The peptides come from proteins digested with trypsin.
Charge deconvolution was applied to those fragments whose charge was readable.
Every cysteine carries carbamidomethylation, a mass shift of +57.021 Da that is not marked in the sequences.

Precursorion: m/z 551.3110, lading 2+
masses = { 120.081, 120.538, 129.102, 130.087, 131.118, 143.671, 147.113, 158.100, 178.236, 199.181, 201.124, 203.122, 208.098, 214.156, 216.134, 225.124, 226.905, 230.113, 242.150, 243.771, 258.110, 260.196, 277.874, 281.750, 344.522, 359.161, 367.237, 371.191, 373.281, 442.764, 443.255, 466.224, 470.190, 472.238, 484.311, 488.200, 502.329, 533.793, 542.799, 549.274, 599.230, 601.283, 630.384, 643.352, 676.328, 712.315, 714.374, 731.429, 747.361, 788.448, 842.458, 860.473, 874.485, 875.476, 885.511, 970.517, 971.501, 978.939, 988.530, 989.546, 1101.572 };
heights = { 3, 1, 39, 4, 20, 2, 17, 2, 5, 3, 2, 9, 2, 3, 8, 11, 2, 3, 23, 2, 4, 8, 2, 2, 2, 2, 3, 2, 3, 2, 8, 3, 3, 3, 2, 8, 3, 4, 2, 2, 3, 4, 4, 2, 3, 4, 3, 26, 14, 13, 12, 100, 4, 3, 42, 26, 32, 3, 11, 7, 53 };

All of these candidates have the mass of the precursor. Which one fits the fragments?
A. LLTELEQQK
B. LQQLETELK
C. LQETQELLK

(C)
Count the b and y ions that match: 2 for A, 5 for B and 11 for C.

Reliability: high, 99%
Peak identities:
129.102  y1-H2O
130.087  y1-NH3
147.113  y1
214.156  a2
225.124  b2-NH3
230.113  int TQ
242.150  b2
258.110  int QE
260.196  y2
371.191  b3
373.281  y3
472.238  b4
484.311  y4-H2O
488.200  int ETQE
502.329  y4
542.799  prec-NH3^2
630.384  y5
712.315  b6-NH3
731.429  y6
842.458  y7-H2O
860.473  y7
970.517  y8-H2O
971.501  y8-NH3
988.530  y8